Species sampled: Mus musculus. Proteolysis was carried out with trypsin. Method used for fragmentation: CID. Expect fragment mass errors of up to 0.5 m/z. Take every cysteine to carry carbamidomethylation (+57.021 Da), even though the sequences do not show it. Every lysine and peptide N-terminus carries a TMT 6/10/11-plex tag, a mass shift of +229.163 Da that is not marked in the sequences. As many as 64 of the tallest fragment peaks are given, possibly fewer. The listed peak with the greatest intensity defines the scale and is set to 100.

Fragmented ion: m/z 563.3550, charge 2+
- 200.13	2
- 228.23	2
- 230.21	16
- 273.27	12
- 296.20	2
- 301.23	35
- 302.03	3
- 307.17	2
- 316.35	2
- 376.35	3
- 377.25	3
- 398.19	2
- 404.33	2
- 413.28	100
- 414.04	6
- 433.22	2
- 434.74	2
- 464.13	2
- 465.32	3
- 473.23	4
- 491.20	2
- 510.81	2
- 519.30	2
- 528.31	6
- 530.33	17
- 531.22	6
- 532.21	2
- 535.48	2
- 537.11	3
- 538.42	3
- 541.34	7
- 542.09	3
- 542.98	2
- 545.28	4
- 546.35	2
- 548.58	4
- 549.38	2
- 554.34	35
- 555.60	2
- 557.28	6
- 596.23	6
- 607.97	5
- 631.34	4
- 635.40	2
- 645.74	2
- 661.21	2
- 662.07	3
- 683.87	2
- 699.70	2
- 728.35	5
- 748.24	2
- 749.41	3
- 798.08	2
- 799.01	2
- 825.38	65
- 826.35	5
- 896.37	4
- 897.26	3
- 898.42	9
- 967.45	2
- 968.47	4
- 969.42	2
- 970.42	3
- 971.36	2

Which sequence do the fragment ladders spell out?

Charge 2+ and m/z 563.3550 put the neutral mass of the precursor at 1124.695 Da.

We read the y series from the C-terminus, starting from water plus a proton (19.018):
y1 376.35: +357.33 = K(+229.16)
y3 530.33: +153.98 = a gap (could be G + P, in either order)
y4 631.34: +101.01 = T
y5 728.35: +97.01 = P
y6 825.38: +97.03 = P
From the last y ion up to MH+: 300.32 = A with the terminal +229.16

Reading the b ions from the N-terminus, with a proton (1.007) as the start:
b1 301.23: +300.22 = A with the terminal +229.16
b2 398.19: +96.96 = P
b4 596.23: +198.04 = a gap (could be P + T, or V + V, in either order)
From the final b ion to the whole peptide (MH+ minus water): 511.46 = an unassigned stretch

Partial sequence: APPT(153.98 Da)K.

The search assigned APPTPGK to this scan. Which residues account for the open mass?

Gap 153.98 -> PG (154.074)
The peptide's calculated mass is 1124.696 Da.

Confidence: firm, 99%
Identified fragments: {"y1": 376.35, "y3": 530.33, "y4": 631.34, "y5": 728.35, "y6": 825.38, "y6(2+)": 413.28, "b1": 301.23, "b2": 398.19, "b4": 596.23, "a1": 273.27, "prec-H2O(2+)": 554.34, "y3 iso1": 531.22, "y6 iso1": 826.35}